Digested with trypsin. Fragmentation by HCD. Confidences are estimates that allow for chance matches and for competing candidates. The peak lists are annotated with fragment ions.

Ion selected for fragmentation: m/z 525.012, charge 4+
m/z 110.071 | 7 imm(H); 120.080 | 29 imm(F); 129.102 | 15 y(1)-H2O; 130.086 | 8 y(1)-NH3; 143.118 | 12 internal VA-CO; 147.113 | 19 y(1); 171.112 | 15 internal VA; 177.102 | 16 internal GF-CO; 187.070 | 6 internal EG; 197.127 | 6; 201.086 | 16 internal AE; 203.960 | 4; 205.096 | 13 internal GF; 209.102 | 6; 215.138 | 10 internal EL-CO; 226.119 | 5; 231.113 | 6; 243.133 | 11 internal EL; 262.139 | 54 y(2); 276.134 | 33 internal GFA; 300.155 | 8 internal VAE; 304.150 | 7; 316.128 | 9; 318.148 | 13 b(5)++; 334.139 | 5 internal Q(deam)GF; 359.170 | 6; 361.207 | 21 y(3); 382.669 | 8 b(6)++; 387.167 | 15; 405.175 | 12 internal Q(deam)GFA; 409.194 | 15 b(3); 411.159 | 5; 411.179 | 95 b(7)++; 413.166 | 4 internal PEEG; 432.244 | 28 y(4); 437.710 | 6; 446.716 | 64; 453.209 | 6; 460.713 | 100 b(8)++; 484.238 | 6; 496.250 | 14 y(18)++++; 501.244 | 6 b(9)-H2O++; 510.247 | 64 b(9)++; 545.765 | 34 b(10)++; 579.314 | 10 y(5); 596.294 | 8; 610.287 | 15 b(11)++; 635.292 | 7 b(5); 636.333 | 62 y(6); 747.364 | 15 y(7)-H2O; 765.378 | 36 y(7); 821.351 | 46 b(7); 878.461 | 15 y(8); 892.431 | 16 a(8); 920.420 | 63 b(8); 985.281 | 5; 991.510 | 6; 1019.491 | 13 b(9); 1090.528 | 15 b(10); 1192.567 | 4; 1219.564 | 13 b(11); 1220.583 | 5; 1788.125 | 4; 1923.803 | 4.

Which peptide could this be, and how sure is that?
DRHPEEGVVAELQ(deam)GFAVDK (confidence 99%)